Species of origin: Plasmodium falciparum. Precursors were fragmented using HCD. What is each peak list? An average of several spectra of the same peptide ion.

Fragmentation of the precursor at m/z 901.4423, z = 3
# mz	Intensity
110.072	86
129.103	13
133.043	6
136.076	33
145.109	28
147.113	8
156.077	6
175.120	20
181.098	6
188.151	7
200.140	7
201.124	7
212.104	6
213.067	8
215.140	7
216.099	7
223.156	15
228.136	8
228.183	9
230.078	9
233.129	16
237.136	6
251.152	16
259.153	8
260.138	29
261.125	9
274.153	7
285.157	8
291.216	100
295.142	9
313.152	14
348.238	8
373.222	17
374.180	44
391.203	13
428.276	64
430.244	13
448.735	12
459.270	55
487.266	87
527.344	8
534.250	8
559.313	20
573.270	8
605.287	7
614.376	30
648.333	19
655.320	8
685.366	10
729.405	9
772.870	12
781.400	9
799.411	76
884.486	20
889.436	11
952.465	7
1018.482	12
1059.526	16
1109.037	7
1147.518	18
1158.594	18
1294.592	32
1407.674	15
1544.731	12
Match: [iTRAQ4plex]-DNLPTNPYVHLFEEC[Carbamidomethyl]DSVHK[iTRAQ4plex]
Confidence: 99%
Lower-ranked matches: none in contention
Calculated mass: 2701.3050 Da; Matched intensity: 79%; Backbone bonds with an ion: 17 of 19
Explained peaks:
y1	291.22
b3	487.27
imm. H	110.07
b6	799.41
y2	428.28
a3	459.27
b2	374.18
imm. Y	136.08
y9	1294.59
y4	614.38
b1	260.14
tag ion	145.11
b10^2	648.33
b9	1158.59
y8	1147.52
int PY-CO	233.13
b8	1059.53
int HL	251.15
int HL-CO	223.16
y10	1407.67
int PTN	313.15
y11^2	772.87
y7	1018.48
y11	1544.73
y6	889.44
b5	685.37
int PY	261.13
int PTN-H2O	295.14
y5	729.41
b6-H2O	781.40
y3	527.34
int NL	228.14
int PTNPY	573.27
y14^2	952.47
int TN	216.10
int NL-CO	200.14
int NP	212.10
int VH	237.14
imm. C(cam)	133.04